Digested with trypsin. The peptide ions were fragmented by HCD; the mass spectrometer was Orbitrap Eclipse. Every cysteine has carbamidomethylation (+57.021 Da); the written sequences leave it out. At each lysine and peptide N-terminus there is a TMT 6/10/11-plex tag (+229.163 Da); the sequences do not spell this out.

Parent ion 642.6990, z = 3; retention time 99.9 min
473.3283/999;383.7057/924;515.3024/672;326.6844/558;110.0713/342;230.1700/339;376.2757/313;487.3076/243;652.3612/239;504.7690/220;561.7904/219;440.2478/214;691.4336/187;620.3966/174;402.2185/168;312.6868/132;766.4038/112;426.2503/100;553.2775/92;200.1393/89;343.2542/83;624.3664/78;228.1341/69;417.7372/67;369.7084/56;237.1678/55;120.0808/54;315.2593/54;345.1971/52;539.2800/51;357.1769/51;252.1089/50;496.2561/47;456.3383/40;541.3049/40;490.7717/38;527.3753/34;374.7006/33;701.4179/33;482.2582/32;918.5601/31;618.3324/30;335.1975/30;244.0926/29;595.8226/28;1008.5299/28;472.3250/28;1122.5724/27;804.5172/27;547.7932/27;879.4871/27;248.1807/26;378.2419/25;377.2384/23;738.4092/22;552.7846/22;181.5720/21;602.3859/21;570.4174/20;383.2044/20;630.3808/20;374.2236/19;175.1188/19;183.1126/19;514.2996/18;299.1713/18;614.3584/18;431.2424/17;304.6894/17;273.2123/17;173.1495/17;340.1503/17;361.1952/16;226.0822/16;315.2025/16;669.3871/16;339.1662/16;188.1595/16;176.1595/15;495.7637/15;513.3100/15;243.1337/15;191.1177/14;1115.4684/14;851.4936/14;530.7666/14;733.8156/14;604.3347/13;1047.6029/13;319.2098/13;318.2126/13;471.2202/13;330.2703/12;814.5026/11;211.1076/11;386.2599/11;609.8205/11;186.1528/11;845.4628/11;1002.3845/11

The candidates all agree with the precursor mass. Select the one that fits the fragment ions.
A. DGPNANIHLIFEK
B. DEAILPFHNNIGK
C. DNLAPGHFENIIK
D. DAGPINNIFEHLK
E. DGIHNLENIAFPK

E, which is DGIHNLENIAFPK. Counting the matched b and y ions gives 3 for A, 2 for B, 2 for C, 2 for D and 22 for E.

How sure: near certain
Explained peaks: 110.0713 immonium H, 120.0808 immonium F, 200.1393 int(NL-CO), 226.0822 int(EN-H2O), 228.1341 int(NL), 230.1700 intact tag, 237.1678 y2^2, 243.1337 int(LE), 244.0926 int(EN), 252.1089 int(HN), 299.1713 int(NIA), 326.6844 b4^2, 339.1662 int(NLE-H2O), 345.1971 b1, 357.1769 int(NLE), 374.2236 a2, 374.7006 b5-H2O^2, 376.2757 y1, 383.7057 b5^2, 402.2185 b2, 431.2424 b6-H2O^2, 440.2478 b6^2, 471.2202 int(NLEN), 473.3283 y2, 487.3076 a3, 495.7637 b7-H2O^2, 496.2561 b7-NH3^2, 504.7690 b7^2, 515.3024 b3, 552.7846 b8-H2O^2, 553.2775 b8-NH3^2, 561.7904 b8^2, 602.3859 y3-H2O, 609.8205 b9-NH3^2, 618.3324 b9^2, 620.3966 y3, 624.3664 a4, 652.3612 b4, 691.4336 y4, 738.4092 a5, 766.4038 b5, 804.5172 y5, 851.4936 a6, 879.4871 b6, 918.5601 y6, 1008.5299 b7, 1047.6029 y7, 1122.5724 b8